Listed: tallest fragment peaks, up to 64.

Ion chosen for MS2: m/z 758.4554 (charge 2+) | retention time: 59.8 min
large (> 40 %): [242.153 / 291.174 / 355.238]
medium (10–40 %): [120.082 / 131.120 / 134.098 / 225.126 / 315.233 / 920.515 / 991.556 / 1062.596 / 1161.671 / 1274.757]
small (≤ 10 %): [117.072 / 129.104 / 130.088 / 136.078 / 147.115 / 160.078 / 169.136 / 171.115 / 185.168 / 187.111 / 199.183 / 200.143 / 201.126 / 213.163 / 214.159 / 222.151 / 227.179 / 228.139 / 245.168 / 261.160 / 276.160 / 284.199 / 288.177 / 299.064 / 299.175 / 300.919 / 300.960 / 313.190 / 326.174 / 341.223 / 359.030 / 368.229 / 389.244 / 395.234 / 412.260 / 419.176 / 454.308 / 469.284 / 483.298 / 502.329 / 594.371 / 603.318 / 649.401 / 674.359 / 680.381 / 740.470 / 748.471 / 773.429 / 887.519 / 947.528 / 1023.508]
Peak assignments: 147.115 [y1 +K]; 276.160 [y2 +E]; 389.244 [y3 +L]; 502.329 [y4 +I]; 649.401 [y5 +F]; 748.471 [y6 +V]; 920.515 [y8 +GD]; 991.556 [y9 +A]; 1062.596 [y10 +A]; 1161.671 [y11 +V]; 1274.757 [y12 +I]; 242.153 [b2 +IQ]; 355.238 [b3 +I]; 454.308 [b4 +V]; 129.104 [y1-H2O]; 130.088 [y1-NH3]; 225.126 [b2-NH3]; 214.159 [a2]; 171.115 [VA internal]; 185.168 [IV-CO internal]; 199.183 [IL-CO internal]; 213.163 [IV internal]; 227.179 [IL internal]; 284.199 [IVA internal]; 299.175 [VAAG internal]; 341.223 [QIV internal]; 412.260 [QIVA internal]; 120.082 [imm. F]
Sequence: IQIVAAGDVFILEK
Estimated probability: 0.99
Calculated mass: 1514.8708 Da
Error: +16.8 ppm
Matched intensity: 64%
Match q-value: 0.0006
Organism: Carnobacterium maltaromaticum
Neutral mass: 1514.896 Da

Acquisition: Conditions of this sample: material: bacterial cells; medium: meat simulation medium; time: exponential growth phase. Digestion enzyme: trypsin. Fragmentation by HCD; spectra measured on Q Exactive HF-X.